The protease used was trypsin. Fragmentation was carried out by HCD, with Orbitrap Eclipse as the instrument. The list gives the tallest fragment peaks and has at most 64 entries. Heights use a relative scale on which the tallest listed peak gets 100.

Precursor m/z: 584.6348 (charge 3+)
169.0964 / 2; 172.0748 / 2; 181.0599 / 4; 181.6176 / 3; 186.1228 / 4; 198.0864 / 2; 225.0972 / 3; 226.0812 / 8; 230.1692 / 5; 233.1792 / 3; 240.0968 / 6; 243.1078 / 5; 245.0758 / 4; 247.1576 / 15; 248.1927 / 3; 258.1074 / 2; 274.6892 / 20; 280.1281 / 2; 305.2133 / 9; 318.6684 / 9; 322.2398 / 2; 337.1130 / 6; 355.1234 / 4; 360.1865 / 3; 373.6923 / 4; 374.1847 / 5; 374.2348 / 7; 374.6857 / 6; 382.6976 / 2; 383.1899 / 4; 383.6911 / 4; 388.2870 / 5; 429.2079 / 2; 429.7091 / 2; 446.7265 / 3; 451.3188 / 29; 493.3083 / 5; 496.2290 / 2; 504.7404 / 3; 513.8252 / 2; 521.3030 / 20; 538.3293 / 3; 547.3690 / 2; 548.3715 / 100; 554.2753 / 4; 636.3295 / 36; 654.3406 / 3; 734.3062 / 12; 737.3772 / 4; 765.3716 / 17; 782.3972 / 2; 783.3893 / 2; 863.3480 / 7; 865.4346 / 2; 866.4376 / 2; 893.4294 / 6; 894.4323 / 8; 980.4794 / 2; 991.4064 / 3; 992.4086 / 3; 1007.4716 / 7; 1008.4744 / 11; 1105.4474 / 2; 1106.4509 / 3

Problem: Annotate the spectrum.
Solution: 451.3188: y1; 548.3715: y2; 274.6892: y2^2; 734.3062: b3; 863.3480: b4; 991.4064: b5; 1105.4474: b6; 521.3030: b2-H3PO4; 636.3295: b3-H3PO4; 765.3716: b4-H3PO4; 893.4294: b5-H3PO4; 1007.4716: b6-H3PO4; 240.0968: internal-EQ-H2O; 243.1078: internal-QN; 245.0758: internal-DE; 258.1074: internal-EQ; 305.2133: intact tag

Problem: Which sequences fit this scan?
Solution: (tmtpro)-S(ph)FDEQNVPK(tmtpro)
Posterior probability: 99%

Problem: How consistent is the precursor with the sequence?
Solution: Theoretical m/z = 584.6335, thus error = +2.1 ppm.